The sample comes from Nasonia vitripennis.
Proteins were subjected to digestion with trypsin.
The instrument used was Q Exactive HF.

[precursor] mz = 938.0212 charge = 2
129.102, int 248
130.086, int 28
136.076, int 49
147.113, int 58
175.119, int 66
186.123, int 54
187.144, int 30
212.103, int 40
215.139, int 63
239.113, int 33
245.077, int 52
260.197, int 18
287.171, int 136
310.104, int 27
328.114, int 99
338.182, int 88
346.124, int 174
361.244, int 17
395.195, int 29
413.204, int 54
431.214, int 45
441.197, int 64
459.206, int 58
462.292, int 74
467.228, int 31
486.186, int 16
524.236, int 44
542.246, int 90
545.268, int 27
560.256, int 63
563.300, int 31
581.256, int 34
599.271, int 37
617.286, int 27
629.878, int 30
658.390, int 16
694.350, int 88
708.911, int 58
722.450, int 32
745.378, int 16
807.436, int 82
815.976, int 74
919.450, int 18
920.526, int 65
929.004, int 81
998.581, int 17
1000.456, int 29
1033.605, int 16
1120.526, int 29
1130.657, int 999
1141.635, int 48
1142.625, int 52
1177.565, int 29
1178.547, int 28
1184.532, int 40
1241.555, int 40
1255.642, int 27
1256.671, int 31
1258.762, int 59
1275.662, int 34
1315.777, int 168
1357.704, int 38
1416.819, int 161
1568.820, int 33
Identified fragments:
136.076 → imm. Y
175.119 → y1+
186.123 → GK internal
187.144 → TI-CO internal
215.139 → TI internal
245.077 → b2+
287.171 → TGK internal
328.114 → b3-H2O+
338.182 → y2+
346.124 → b3+
413.204 → b8-NH3++
431.214 → a4+
441.197 → b4-H2O+
459.206 → b4+
467.228 → y3+
542.246 → b5-H2O+
560.256 → b5+
599.271 → b6-H2O+
617.286 → b6+
629.878 → y10++
658.390 → y11++
694.350 → y5+
708.911 → y12++
745.378 → b7+
807.436 → y6+
815.976 → y14++
920.526 → y7+
929.004 → precursor-H2O++
1033.605 → y8+
1130.657 → y9+
1258.762 → y10+
1315.777 → y11+
1416.819 → y12+
Best hit: EDTITGKPLLLNIEYR (highly likely, 90%)
PTMs: none; Mass error: +6.9 ppm; Bond coverage: 13 of 15; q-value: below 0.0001; Residues the ladder does not order: E1-D2, N12-I13